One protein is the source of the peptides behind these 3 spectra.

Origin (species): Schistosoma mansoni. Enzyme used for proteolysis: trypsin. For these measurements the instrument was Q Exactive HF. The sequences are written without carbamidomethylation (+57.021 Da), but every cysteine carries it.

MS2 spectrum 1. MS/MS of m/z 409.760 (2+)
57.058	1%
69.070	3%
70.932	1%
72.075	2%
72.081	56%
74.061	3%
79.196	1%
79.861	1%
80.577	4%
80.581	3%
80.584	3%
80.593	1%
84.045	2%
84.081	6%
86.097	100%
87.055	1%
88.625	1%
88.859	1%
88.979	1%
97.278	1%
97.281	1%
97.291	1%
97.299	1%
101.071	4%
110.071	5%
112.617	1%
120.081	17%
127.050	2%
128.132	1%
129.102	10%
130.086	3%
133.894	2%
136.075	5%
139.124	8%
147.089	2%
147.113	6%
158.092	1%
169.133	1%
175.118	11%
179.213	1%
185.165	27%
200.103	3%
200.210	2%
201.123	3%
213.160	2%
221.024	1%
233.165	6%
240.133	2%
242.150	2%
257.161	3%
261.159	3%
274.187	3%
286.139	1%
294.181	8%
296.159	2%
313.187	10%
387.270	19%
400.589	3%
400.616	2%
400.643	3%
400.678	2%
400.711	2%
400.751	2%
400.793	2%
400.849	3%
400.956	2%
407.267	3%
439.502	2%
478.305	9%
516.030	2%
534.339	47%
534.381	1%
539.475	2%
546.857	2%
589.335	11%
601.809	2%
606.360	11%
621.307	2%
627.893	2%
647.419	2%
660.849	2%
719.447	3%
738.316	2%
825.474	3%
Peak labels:
mz,ion
147.113,y1
294.181,y2
407.267,y3
478.305,y4
606.360,y5
719.447,y6
213.160,b2
129.102,y1-H2O
130.086,y1-NH3
589.335,y5-NH3
185.165,a2
400.751,prec-H2O++
200.103,internal QA
233.165,internal LF-CO
242.150,internal LQ
261.159,internal LF
313.187,internal LQA
72.081,imm V
84.045,imm Q-NH3
84.081,imm K-NH3
86.097,imm L/I
101.071,imm Q
120.081,imm F
Candidates:
* VLQALFK (prob. 99%)
Likely co-fragmented peptide: GDIFIVR, charge 2, m/z 410.24; its peaks: y1 175.118, y2 274.187, b3 286.139, y3 387.270, y4 534.339, y5 647.419

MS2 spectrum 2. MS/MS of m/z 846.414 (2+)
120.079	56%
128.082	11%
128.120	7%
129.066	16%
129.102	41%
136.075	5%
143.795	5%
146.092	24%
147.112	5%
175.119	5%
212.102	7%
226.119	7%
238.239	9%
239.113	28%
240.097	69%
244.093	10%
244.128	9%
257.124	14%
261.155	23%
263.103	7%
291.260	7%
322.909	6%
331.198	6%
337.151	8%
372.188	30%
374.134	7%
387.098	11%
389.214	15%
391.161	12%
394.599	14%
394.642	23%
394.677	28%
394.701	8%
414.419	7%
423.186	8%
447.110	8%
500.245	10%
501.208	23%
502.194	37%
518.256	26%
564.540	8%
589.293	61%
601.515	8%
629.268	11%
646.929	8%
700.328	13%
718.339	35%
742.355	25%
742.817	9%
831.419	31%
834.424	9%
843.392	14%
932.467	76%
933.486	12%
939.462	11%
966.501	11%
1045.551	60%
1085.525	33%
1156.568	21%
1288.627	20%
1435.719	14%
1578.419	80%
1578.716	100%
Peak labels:
mz,ion
147.112,y1
261.155,y2
389.214,y3
518.256,y4
589.293,y5
718.339,y6
831.419,y7
932.467,y8
1045.551,y9
1288.627,y11
257.124,b2
129.102,y1-H2O
244.128,y2-NH3
372.188,y3-NH3
500.245,y4-H2O
700.328,y6-H2O
239.113,b2-H2O
240.097,b2-NH3
501.208,b4-H2O
502.194,b4-NH3
629.268,b5-H2O
742.355,b6-H2O
843.392,b7-H2O
1085.525,b9-H2O
1156.568,b10-H2O
244.093,internal DQ
263.103,internal FD
391.161,internal QFD
120.079,imm F
Candidates:
* QQFDQLTLEAEQNK (prob. 99%)

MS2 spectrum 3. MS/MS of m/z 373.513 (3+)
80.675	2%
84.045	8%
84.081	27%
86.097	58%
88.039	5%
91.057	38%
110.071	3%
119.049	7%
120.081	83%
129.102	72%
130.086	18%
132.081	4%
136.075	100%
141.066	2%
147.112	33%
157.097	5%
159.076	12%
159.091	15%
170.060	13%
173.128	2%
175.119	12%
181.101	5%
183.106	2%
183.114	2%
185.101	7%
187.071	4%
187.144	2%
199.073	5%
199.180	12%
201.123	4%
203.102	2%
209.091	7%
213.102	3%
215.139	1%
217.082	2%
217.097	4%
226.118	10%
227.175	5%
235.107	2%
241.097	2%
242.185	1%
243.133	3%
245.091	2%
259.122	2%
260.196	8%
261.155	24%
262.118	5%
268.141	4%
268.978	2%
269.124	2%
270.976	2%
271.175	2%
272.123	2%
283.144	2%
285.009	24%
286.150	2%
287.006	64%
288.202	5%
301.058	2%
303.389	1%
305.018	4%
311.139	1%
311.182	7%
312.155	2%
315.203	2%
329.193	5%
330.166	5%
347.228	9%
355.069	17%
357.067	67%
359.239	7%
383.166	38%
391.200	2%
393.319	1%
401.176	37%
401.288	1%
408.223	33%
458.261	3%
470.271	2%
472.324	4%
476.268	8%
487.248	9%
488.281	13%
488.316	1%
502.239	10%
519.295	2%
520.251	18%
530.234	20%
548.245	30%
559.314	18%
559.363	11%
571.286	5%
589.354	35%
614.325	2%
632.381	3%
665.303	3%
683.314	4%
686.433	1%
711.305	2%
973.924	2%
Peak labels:
mz,ion
147.112,y1
261.155,y2
408.223,y3
571.286,y4
286.150,b2
401.176,b3
548.245,b4
711.305,b5
129.102,y1-H2O
130.086,y1-NH3
391.200,y3-NH3
268.141,b2-H2O
269.124,b2-NH3
383.166,b3-H2O
530.234,b4-H2O
520.251,a4
683.314,a5
84.045,imm E-H2O
84.081,imm K-NH3
88.039,imm D
120.081,imm F
136.075,imm Y
Candidates:
* ERDFYFNK (prob. 99%)

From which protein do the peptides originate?
Microtubule-associated protein RP/EB family member 1 (G4VQH7).

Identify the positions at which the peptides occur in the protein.
VLQALFK (82-88), QQFDQLTLEAEQNK (205-218), ERDFYFNK (227-234).

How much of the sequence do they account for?
Covered: 29 of 276 residues = 11%.